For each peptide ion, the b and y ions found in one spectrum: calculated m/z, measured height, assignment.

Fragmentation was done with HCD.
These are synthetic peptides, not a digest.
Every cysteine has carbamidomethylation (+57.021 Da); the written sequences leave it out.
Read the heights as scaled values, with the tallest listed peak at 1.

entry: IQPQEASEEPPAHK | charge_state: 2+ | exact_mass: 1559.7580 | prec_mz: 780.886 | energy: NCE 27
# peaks
242.150 | 0.11 b2
284.172 | 0.02 y2
549.314 | 0.12 y5
660.315 | 1.00 y12++
678.357 | 0.02 y6
807.400 | 0.02 y7
894.432 | 0.05 y8
965.469 | 0.05 y9
1012.458 | 0.01 b9
1094.511 | 0.06 y10
1319.623 | 0.29 y12

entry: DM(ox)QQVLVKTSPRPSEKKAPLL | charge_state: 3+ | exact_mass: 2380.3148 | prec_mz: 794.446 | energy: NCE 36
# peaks
132.102 | 0.03 y1
245.186 | 0.30 y2
263.070 | 0.55 b2
342.239 | 1.00 y3
391.128 | 0.30 b3
413.276 | 0.23 y4
519.187 | 0.27 b4
541.371 | 0.07 y5
618.255 | 0.15 b5
618.377 | 0.03 y11++
661.893 | 0.05 y12++
669.466 | 0.03 y6
712.417 | 0.19 y13++
731.339 | 0.04 b6
776.464 | 0.18 y14++
825.999 | 0.19 y15++
882.541 | 0.21 y16++
932.075 | 0.14 y17++
982.593 | 0.03 y9
985.030 | 0.02 b17++
996.104 | 0.06 y18++
1020.549 | 0.02 b18++
1060.134 | 0.02 y19++
1235.747 | 0.02 y11
1322.779 | 0.03 y12

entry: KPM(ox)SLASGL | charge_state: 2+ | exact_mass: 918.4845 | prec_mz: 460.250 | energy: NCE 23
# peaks
132.102 | 0.56 y1
189.123 | 0.76 y2
226.155 | 0.03 b2
276.155 | 0.40 y3
287.157 | 0.01 b5++
322.675 | 0.02 b6++
347.193 | 0.05 y4
366.191 | 0.03 b7++
373.190 | 0.04 b3
394.702 | 0.09 b8++
547.309 | 0.02 y6
573.307 | 0.13 b5
644.344 | 0.69 b6
731.376 | 0.75 b7
788.397 | 1.00 b8

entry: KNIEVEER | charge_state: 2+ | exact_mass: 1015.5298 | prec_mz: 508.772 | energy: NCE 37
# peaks
175.119 | 0.35 y1
243.145 | 0.10 b2
304.162 | 0.40 y2
356.229 | 0.06 b3
433.204 | 0.10 y3
485.272 | 0.02 b4
532.273 | 0.36 y4
661.315 | 0.52 y5
713.383 | 0.01 b6
774.399 | 0.70 y6
888.442 | 1.00 y7

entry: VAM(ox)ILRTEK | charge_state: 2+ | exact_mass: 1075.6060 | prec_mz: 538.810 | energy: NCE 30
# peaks
147.113 | 0.50 y1
171.113 | 0.44 b2
318.148 | 0.27 b3
377.203 | 0.09 y3
431.232 | 0.08 b4
453.758 | 0.67 y7++
489.276 | 1.00 y8++
533.304 | 0.23 y4
544.316 | 0.04 b5
646.388 | 0.40 y5
700.417 | 0.07 b6
759.472 | 0.46 y6
801.465 | 0.05 b7
906.508 | 0.23 y7
930.508 | 0.20 b8
977.545 | 0.10 y8

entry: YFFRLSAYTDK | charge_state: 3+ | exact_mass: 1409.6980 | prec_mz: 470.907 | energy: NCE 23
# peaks
147.113 | 0.02 y1
263.629 | 0.01 y4++
311.139 | 0.09 b2
363.187 | 0.02 y3
407.716 | 0.01 b6++
477.256 | 0.03 y8++
526.251 | 0.03 y4
550.790 | 1.00 y9++
597.288 | 0.03 y5
624.325 | 0.55 y10++
684.320 | 0.01 y6

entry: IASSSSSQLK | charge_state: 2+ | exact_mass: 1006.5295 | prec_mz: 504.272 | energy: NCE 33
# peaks
147.113 | 0.07 y1
185.128 | 0.41 b2
260.197 | 0.05 y2
272.160 | 0.05 b3
388.255 | 0.04 y3
475.287 | 0.08 y4
562.320 | 0.11 y5
649.352 | 0.22 y6
736.384 | 0.21 y7
748.347 | 0.02 b8
823.416 | 1.00 y8
894.453 | 0.53 y9

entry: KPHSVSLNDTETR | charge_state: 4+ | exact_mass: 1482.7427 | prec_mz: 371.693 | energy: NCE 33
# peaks
175.119 | 0.50 y1
225.627 | 0.01 b4++
226.155 | 0.22 b2
253.632 | 0.02 y4++
275.161 | 0.05 b5++
276.167 | 1.00 y2
318.677 | 0.31 b6++
363.214 | 0.08 b3
375.219 | 0.14 b7++
405.209 | 0.89 y3
432.240 | 0.12 b8++
450.246 | 0.06 b4
489.754 | 0.04 b9++
506.257 | 0.21 y4
549.314 | 0.07 b5
621.284 | 0.06 y5
636.346 | 0.17 b6
749.430 | 0.08 b7